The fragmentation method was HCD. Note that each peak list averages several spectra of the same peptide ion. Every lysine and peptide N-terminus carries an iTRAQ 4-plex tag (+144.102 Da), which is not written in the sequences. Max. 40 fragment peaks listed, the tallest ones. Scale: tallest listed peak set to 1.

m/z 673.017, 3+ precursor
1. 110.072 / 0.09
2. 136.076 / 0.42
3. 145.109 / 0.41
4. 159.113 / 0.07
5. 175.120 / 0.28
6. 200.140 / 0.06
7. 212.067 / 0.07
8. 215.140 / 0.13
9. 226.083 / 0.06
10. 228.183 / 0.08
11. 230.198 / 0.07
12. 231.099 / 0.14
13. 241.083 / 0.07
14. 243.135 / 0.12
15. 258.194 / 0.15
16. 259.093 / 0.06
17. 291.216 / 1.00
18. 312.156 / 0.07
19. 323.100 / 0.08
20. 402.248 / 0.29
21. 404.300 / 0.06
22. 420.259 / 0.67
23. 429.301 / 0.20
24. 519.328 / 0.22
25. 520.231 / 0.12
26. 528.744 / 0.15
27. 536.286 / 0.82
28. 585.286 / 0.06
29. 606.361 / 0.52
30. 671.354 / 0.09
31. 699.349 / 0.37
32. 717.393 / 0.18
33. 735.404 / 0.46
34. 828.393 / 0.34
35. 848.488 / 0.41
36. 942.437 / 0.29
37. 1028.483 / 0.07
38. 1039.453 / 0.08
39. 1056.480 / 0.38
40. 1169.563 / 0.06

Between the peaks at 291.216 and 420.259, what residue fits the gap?
The distance between the peaks is 129.043, which fits the residue mass of glutamate (E), 129.043.

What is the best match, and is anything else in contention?
IYDYENNIIESVEK
Match probability: 0.99

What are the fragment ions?
136.076 = immonium Y | 145.109 = intact tag | 215.140 = internal IE-CO | 230.198 = a1 | 243.135 = internal IE | 258.194 = b1 | 291.216 = y1 | 402.248 = y2-H2O | 420.259 = y2 | 519.328 = y3 | 536.286 = b3 | 606.361 = y4 | 671.354 = a4 | 699.349 = b4 | 717.393 = y5-H2O | 735.404 = y5 | 828.393 = b5 | 848.488 = y6 | 942.437 = b6 | 1028.483 = a7 | 1039.453 = b7-NH3 | 1056.480 = b7 | 1169.563 = b8

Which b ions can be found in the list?
b1, b3, b4, b5, b6, b7 and b8.

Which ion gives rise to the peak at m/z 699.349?
For m/z 699.349, the assignment is b4: the first 4 residues (IYDY), charge 1+.